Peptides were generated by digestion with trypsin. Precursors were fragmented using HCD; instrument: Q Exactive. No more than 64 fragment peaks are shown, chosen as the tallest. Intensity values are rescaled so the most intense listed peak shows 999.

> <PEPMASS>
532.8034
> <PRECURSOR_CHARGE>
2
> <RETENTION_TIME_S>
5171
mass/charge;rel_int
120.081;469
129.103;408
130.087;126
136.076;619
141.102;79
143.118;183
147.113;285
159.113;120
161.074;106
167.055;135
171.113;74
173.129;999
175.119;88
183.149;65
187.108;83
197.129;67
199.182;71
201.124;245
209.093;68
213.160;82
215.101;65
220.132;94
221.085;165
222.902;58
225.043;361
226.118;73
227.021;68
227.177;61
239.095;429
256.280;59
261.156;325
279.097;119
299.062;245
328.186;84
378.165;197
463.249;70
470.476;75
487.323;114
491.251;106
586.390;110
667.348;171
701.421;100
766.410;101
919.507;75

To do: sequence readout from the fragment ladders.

Precursor at m/z 532.8034 and 2+, hence neutral mass 1063.592 Da.

Stepping through the y ions from the C-terminus, beginning from water plus a proton (19.018):
y1 147.113: +128.095 = K
y2 261.156: +114.043 = N
y4 487.323: +226.167 = perhaps L/I + L/I
y5 586.390: +99.067 = V
y6 701.421: +115.031 = D
Gap from the last y ion to MH+: 363.18 = residues left unassigned

Together the steps give [gap 363.18]DV[gap 226.167]NK, with each open stretch written as its mass.

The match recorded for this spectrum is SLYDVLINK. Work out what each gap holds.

363.18 Da is SLY, whose residues add up to 363.179.
226.167 Da is LI, whose residues add up to 226.168.
Whole peptide: calculated 1063.591 Da, measured 1063.592.

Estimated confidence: very strong, 99%
Labelled peaks:
- y1-H2O+, 129.103
- y1-NH3+, 130.087
- imm(Y), 136.076
- y1+, 147.113
- a2+, 173.129
- b2+, 201.124
- y2+, 261.156
- int. DVL, 328.186
- int. YDV, 378.165
- y4+, 487.323
- int. LYDV, 491.251
- y5+, 586.390
- y6+, 701.421